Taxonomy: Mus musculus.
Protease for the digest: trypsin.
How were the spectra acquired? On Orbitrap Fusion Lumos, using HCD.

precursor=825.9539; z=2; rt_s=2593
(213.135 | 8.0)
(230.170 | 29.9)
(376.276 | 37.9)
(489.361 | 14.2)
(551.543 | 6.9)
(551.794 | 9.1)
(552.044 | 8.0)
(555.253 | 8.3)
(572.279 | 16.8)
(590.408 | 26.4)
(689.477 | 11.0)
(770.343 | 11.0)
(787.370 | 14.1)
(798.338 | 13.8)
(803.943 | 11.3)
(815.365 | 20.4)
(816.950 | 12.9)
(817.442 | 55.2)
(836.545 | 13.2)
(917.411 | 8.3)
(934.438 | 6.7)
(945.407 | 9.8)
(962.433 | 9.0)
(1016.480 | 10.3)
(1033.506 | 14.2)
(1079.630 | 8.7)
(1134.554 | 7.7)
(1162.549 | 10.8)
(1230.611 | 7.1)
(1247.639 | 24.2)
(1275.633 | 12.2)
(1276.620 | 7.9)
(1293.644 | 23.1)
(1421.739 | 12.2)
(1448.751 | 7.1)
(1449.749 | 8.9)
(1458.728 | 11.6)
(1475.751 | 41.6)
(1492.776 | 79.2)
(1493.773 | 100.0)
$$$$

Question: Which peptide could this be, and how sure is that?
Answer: RTNAENEFVTIK[TMT6plex] - secure

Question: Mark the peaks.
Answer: 817.442 p-NH3²⁺ | 376.276 y1 | 230.170 tag ion | 590.408 y3 | 1247.639 a11 | 815.365 b7 | 572.279 b5 | 489.361 y2 | 787.370 a7 | 798.338 b7-NH3 | 836.545 y5 | 816.950 p-H2O²⁺ | 1275.633 b11 | 689.477 y4 | 1162.549 b10 | 945.407 b8-NH3 | 962.433 b8 | 1079.630 y7 | 555.253 b5-NH3 | 1134.554 a10 | 934.438 a8

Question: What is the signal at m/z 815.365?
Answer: m/z 815.365: b7, the first 7 residues (RTNAENE), charge 1+.